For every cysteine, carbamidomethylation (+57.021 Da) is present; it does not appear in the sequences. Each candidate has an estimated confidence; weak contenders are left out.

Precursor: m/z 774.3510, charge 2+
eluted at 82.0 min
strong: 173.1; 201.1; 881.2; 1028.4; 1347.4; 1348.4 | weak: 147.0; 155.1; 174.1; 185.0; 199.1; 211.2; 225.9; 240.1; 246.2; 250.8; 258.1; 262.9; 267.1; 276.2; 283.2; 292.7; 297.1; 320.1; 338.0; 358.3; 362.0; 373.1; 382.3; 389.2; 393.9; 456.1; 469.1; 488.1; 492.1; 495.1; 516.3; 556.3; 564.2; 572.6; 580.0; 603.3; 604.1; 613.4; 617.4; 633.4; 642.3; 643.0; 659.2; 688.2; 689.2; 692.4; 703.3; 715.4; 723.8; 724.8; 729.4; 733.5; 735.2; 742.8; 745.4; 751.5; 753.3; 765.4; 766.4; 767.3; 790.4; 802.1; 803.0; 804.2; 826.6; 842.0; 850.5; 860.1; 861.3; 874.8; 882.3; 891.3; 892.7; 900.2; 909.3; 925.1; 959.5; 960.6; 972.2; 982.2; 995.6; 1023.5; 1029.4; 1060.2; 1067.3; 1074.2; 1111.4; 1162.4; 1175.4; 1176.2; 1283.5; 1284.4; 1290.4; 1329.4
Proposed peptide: TVGDM(ox)FDYDVLEK
Match confidence: very high, 99%
Could also be: n/a
Modifications: oxidation on M5; Mass error: +0.9 ppm; Share of listed intensity explained: 50%; From protein: Uncharacterized protein (HMPREF0389_00225, D6GRL9); Location: 233-245; Protein's organism: Filifactor alocis; Order taken from the database: none
Ion assignments: 147.0: y(1) +K; 276.2: y(2) +E; 389.2: y(3) +L; 488.1: y(4) +V; 603.3: y(5) +D; 766.4: y(6) +Y; 881.2: y(7) +D; 1028.4: y(8) +F; 1175.4: y(9) +M(ox); 1290.4: y(10) +D; 1347.4: y(11) +G; 723.8: y(12)++ +V; 201.1: b(2) +TV; 258.1: b(3) +G; 373.1: b(4) +D; 1060.2: b(9); 1329.4: y(11)-H2O; 240.1: b(3)-H2O; 173.1: a(2); 492.1: a(5); 767.3: y(6) iso1; 1029.4: y(8) iso1; 1348.4: y(11) iso1

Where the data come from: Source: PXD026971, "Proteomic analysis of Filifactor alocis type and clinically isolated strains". Sample organism: Filifactor alocis. The study compares the whole proteomes of a Filifactor alocis reference strain and nine clinical oral isolates by label-free quantification, in triplicate cultures per strain. Strains carrying the RTX toxin gene ftxA are compared with strains lacking it. Sample conditions: material: cells; medium: fastidious anaerobe agar; time: 3 days; extract: tryptic digest (PreOmics iST). Peptides were produced with trypsin as the protease. Instrument: Orbitrap Fusion (fragmentation by HCD). Fragment m/z values are accurate only to about 0.5.